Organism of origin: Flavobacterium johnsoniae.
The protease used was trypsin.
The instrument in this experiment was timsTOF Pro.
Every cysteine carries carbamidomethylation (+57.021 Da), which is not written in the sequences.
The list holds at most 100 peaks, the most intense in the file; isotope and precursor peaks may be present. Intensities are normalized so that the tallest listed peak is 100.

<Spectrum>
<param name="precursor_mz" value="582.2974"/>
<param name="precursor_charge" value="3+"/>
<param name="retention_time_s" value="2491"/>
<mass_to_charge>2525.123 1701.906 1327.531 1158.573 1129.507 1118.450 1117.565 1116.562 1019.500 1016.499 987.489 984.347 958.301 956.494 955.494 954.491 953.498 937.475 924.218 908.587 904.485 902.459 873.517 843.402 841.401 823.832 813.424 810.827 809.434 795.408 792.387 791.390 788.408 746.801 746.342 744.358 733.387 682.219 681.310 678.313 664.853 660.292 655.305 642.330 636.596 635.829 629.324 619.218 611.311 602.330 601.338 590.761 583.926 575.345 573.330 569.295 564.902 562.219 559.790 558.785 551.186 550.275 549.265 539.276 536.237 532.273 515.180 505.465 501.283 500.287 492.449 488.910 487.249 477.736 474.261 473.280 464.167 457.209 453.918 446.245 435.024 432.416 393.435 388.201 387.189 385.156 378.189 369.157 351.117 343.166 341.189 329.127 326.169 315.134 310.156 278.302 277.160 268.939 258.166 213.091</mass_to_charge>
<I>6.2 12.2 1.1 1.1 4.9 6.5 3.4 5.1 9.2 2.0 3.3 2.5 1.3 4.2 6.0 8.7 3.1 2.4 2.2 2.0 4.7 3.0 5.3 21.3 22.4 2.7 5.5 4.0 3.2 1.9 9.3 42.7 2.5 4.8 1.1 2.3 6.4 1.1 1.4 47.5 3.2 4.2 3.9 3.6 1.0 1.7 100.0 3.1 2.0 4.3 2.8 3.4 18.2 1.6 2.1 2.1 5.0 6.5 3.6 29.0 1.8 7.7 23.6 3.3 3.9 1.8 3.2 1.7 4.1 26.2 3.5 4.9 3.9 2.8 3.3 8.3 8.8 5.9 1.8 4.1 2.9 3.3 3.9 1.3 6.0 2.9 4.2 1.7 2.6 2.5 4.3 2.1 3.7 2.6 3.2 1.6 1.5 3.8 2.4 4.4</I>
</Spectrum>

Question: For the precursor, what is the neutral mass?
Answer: Subtract 1.00728 from the m/z and multiply the result by 3: 1743.870 Da.

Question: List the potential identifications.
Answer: RTELEPDLLESWEK
Chance of being right: 0.99

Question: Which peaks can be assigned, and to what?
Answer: int PDL 326.169 | y6-H2O++ 387.189 | b4 500.287 | y4 549.265 | y9-NH3++ 550.275 | y9++ 558.785 | b5-H2O 611.311 | b5 629.324 | b11++ 642.330 | y5-H2O 660.292 | y5 678.313 | y12++ 744.358 | y6 791.390 | y6 iso1 792.387 | b7 841.401 | y7 904.485 | b8-NH3 937.475 | b8 954.491 | b8 iso1 955.494 | b8 iso2 956.494 | y8 1019.500 | y9 1116.562 | y9 iso1 1117.565

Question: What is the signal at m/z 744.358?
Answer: The ion at m/z 744.358 is y12++, corresponding to the last 12 residues (ELEPDLLESWEK), charge 2+.

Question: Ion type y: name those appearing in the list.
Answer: y4, y5, y6, y7, y8, y9 and y12.